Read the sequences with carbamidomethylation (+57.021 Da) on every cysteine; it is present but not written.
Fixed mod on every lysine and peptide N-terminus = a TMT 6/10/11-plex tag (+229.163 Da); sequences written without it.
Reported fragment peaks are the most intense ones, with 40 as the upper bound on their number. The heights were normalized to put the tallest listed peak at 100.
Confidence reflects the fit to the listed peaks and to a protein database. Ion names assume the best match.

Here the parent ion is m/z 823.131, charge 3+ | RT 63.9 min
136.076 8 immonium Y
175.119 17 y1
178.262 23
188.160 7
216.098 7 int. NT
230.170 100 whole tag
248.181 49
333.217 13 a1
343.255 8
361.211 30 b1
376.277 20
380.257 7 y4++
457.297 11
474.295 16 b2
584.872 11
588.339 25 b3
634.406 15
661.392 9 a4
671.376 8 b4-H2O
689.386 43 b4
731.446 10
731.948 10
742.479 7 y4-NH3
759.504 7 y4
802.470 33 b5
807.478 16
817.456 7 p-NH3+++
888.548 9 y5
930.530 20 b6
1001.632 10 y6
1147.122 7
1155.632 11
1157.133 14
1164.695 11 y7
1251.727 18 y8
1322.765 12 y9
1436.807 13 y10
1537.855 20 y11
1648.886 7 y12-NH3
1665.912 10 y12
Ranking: {"MLNTLQTNASYLEQVKR": "very strong"}
Modified residues: only the fixed ones
Chemical formula: C102[13C]8H185N27[15N]2O32S
Bonds covered: 14 of 16
Observed mass: 2466.371 Da
Order taken from the database: Q14-K16

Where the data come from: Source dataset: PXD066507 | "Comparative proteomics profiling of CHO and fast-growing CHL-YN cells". The sample was sourced from Cricetulus griseus. Sample details: tmt channels: CHO-K1-IgG cells, CHL-YN-IgG cells, lung tissue (triplicates); fraction: 24. The proteins underwent trypsin digestion. Fragmentation by HCD; spectra measured on Orbitrap Fusion Lumos.